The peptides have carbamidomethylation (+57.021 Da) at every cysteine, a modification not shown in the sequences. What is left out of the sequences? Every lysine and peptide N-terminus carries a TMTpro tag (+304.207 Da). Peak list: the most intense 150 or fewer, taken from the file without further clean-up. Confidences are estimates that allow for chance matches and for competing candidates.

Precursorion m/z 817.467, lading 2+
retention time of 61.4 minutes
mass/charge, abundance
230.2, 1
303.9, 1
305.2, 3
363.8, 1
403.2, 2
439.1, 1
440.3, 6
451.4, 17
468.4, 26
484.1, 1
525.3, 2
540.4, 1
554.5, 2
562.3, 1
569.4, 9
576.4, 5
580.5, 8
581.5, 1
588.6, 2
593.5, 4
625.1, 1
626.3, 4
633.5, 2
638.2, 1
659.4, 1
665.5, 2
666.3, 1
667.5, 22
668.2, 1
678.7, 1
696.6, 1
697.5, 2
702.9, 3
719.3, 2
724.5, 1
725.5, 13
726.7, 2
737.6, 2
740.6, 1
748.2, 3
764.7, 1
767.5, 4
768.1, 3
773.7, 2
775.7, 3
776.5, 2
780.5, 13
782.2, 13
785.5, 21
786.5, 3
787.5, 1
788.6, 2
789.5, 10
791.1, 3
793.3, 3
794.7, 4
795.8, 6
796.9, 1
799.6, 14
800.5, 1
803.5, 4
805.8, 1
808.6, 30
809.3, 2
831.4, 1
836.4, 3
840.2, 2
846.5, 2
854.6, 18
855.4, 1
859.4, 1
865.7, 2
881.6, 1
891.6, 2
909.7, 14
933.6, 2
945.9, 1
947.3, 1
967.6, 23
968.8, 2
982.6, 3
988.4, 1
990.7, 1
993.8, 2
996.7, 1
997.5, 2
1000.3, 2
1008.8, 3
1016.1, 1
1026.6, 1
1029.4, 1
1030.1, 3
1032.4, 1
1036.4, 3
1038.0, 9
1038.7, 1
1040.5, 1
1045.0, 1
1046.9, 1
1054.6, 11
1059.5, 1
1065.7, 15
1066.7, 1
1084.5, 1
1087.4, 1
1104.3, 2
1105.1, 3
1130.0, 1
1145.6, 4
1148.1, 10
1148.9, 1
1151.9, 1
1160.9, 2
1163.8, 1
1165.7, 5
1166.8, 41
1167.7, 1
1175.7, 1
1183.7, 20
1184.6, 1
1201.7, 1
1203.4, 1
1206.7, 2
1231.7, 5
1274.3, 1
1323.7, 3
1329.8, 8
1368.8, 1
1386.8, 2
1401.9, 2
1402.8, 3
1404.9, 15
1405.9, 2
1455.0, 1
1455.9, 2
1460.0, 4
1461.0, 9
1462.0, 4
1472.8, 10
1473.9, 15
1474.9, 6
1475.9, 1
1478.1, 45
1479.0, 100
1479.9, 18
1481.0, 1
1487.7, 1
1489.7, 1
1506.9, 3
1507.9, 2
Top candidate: YTGVELSEK, 0.99
Modifications: only the fixed ones | Formula: C61[13C]14H122N12[15N]4O23 | Calculated monoisotopic mass: 1632.9220 Da | Matched intensity: 37% | Backbone bonds with an ion: 8 of 8
Ion assignments:
y8: 1166.8
precursor-H2O++: 808.6
b1: 468.4
b6: 967.6
y3: 667.5
b8: 1183.7
b5: 854.6
y1: 451.4
y7: 1065.7
y5: 909.7
y4: 780.5
b4: 725.5
b7: 1054.6
b2: 569.4
y2: 580.5
a1: 440.3
b8-H2O: 1165.7
y6: 1008.8
y5-H2O: 891.6
a4: 697.5
b6 M+1: 968.8
y8 M+1: 1167.7
b8 M+1: 1184.6
y2 M+1: 581.5
b5 M+1: 855.4
y7 M+1: 1066.7

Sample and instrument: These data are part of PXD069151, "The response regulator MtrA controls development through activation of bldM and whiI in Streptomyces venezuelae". Species of origin: Streptomyces venezuelae. Mycelium from 5-day agar colonies lysed (SDS, French press, boiling), methanol/chloroform precipitated, trypsin digested, TMT16plex (12 channels) labelled, pooled, high-pH reversed-phase fractionated, analysed on Orbitrap Eclipse with RTS. Sample details: strain: NRRL B-65442; material: mycelium from agar colonies; time: 5 days; mixed channels: wild type and mtrA deletion, each on MYM agar and R2YE agar; genome: NZ_CP018074.1. The protein sample was treated with trypsin for digestion. Mass spectrometer: Orbitrap Eclipse. Fragmentation method: CID. Low-resolution MS/MS; allow 0.5 m/z on fragment masses.